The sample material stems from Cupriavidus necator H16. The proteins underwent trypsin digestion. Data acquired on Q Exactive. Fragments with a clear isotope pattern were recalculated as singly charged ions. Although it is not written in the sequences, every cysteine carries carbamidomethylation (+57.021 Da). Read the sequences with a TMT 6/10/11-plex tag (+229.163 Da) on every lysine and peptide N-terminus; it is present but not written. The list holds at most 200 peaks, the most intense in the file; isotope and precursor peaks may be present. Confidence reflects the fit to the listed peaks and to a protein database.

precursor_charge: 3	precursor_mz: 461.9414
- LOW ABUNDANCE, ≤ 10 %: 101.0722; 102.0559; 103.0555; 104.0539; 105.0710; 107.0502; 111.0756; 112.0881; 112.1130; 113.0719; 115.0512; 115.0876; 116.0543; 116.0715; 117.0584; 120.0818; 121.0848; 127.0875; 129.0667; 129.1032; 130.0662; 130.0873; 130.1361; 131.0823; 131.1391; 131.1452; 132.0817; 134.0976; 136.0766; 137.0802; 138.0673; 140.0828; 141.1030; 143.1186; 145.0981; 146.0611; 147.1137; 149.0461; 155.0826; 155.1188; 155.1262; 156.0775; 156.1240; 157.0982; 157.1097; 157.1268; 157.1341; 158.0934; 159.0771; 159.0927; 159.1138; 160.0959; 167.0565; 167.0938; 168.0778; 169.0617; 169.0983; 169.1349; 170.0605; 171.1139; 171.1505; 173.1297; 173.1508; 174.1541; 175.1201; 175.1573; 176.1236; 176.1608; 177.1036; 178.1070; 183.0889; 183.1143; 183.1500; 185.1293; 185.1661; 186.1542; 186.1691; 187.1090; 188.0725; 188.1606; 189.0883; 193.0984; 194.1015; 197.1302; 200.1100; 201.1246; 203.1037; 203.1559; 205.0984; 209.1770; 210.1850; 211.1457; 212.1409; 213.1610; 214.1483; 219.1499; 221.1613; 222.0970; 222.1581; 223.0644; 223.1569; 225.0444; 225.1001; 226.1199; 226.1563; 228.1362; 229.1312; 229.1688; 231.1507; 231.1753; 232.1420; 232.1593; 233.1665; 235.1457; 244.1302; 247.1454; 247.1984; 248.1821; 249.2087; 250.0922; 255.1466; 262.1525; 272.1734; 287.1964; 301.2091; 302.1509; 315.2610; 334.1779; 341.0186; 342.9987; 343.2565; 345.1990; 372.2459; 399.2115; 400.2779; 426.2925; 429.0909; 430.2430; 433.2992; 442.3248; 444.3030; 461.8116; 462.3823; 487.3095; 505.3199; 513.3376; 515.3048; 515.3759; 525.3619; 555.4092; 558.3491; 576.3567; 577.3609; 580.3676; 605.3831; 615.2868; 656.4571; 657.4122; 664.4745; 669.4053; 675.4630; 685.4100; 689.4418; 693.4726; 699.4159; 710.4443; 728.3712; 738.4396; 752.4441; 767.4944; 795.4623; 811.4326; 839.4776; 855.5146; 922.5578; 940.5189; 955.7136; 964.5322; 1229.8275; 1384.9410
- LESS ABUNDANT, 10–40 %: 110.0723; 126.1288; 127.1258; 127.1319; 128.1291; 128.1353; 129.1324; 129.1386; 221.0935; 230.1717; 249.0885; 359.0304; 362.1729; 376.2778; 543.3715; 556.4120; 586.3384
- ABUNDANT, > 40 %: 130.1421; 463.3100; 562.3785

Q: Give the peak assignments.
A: imm E = 102.0559, imm H = 110.0723, imm H iso1 = 111.0756, imm R-NH3 = 112.0881, reporter = 126.1288, reporter = 127.1258, reporter = 127.1319, reporter = 128.1291, reporter = 128.1353, reporter = 129.1324, reporter = 129.1386, reporter = 130.1361, reporter = 130.1421, reporter = 131.1391, reporter = 131.1452, y1-H2O = 157.1097, y1-NH3 = 158.0934, y1 = 175.1201, y1 iso1 = 176.1236, y3++ = 200.1100, cleaved tag = 230.1717, cleaved tag iso1 = 231.1753, y2 = 262.1525, a1 = 315.2610, b1 = 343.2565, y3 = 399.2115, b2-H2O = 426.2925, b2 = 444.3030, a3 = 515.3759, b3-H2O = 525.3619, b3 = 543.3715, y5 = 615.2868, b4 = 656.4571, y6 = 728.3712, y8 = 940.5189

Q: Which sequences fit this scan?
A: LTVLLSEHSR
Probability correct: 0.99